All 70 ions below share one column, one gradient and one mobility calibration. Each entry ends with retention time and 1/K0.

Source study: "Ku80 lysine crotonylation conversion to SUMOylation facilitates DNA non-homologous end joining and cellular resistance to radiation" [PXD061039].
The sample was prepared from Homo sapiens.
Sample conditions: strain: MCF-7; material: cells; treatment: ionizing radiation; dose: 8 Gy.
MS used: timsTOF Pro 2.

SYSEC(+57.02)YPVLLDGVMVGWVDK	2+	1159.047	81.8	1.270
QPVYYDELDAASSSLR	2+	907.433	49.0	1.106
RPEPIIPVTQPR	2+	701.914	21.1	1.002
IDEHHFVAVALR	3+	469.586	26.2	0.857
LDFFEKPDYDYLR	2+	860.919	54.6	1.125
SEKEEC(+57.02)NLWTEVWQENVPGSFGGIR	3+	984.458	75.3	1.026
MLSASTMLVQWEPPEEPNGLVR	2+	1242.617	75.6	1.328
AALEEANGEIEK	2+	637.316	12.3	0.935
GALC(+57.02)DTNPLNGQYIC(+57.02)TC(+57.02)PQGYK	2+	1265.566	47.1	1.283
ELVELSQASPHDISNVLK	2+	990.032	50.0	1.221
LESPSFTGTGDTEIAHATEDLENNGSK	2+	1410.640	47.1	1.333
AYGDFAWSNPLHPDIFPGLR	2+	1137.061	76.2	1.351
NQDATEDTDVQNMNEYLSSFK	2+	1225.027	57.5	1.275
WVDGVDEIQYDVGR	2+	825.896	48.8	1.077
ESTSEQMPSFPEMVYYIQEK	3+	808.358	75.4	0.939
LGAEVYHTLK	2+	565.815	14.0	0.949
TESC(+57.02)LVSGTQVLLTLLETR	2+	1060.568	86.6	1.237
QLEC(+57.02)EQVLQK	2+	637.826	14.9	0.939
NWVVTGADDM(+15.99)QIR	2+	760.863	31.2	1.025
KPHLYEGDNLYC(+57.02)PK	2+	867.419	14.3	1.137
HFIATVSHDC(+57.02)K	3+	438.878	5.7	0.785
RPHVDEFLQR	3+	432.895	11.3	0.759
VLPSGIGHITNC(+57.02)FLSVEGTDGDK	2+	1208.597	59.0	1.345
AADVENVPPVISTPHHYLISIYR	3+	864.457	54.0	0.991
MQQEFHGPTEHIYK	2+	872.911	12.7	1.106
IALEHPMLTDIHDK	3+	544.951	27.2	0.839
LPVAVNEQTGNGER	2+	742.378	14.9	1.004
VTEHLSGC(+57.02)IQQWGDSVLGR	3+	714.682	51.2	0.908
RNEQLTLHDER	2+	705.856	5.4	0.987
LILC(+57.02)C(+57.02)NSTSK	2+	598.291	12.3	0.912
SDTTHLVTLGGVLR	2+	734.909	40.5	1.031
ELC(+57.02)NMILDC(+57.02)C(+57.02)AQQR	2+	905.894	38.5	1.113
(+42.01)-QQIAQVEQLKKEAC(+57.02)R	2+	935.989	33.8	1.191
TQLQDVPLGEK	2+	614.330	23.2	0.926
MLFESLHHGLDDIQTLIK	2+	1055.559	69.8	1.283
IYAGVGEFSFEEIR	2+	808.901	61.4	1.072
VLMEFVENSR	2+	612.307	36.9	0.932
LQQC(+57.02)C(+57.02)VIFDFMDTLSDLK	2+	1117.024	87.1	1.267
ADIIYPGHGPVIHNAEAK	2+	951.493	19.8	1.159
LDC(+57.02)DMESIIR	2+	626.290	38.1	0.918
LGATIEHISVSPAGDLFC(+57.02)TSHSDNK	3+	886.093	47.2	1.031
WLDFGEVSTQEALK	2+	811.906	59.7	1.082
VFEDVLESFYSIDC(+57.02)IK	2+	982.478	82.7	1.174
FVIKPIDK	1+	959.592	17.5	1.166
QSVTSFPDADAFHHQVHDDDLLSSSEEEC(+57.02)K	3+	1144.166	41.7	1.076
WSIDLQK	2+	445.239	31.2	0.781
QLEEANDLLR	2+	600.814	28.4	0.919
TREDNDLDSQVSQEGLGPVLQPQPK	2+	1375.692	41.2	1.335
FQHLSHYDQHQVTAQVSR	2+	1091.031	10.1	1.203
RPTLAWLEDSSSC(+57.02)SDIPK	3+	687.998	44.3	0.868
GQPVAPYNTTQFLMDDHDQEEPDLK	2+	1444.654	50.3	1.348
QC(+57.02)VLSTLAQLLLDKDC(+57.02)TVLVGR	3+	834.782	84.1	0.994
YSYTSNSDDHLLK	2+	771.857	15.4	1.068
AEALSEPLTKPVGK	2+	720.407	17.0	1.036
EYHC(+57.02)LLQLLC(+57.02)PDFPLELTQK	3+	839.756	82.7	0.958
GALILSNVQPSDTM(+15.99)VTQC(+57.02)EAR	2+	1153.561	41.6	1.251
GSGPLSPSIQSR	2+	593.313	14.3	0.903
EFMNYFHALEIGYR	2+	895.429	65.5	1.151
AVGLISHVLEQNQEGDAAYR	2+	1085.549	40.6	1.234
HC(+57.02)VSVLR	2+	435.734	3.8	0.814
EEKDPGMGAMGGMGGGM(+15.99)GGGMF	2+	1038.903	48.0	1.179
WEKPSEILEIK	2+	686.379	38.8	0.994
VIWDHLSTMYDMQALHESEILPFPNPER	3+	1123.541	78.4	1.117
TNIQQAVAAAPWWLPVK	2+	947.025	78.0	1.155
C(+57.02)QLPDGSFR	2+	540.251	17.8	0.864
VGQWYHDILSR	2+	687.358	35.8	0.987
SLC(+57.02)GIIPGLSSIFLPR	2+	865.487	84.7	1.101
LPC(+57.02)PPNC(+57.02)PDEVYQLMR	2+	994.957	55.8	1.171
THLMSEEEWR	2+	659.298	15.9	0.944
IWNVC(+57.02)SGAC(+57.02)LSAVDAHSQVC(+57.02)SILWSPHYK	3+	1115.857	63.3	1.294